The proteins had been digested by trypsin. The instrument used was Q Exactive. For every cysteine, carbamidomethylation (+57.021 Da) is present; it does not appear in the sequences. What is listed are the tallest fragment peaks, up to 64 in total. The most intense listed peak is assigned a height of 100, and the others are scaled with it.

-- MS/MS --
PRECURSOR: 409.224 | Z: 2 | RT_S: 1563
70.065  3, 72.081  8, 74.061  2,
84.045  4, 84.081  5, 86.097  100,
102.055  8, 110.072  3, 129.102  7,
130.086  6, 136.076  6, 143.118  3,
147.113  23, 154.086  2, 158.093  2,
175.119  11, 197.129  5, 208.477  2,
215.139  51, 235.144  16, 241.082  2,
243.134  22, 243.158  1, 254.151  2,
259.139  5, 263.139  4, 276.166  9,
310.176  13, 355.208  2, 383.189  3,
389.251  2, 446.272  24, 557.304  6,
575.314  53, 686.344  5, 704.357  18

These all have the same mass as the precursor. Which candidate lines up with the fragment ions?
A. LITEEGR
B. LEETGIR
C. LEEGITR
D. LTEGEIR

Answer: C (LEEGITR). Per candidate, the matched b and y ions number 2 for A, 5 for B, 7 for C and 3 for D.

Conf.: 0.99
Fragment annotation:
74.061,imm(T)
84.045,imm(E-H2O)
86.097,imm(L/I)
102.055,imm(E)
158.093,y1-NH3
175.119,y1
215.139,a2
243.134,b2
259.139,y2-NH3
276.166,y2
389.251,y3
446.272,y4
557.304,y5-H2O
575.314,y5
686.344,y6-H2O
704.357,y6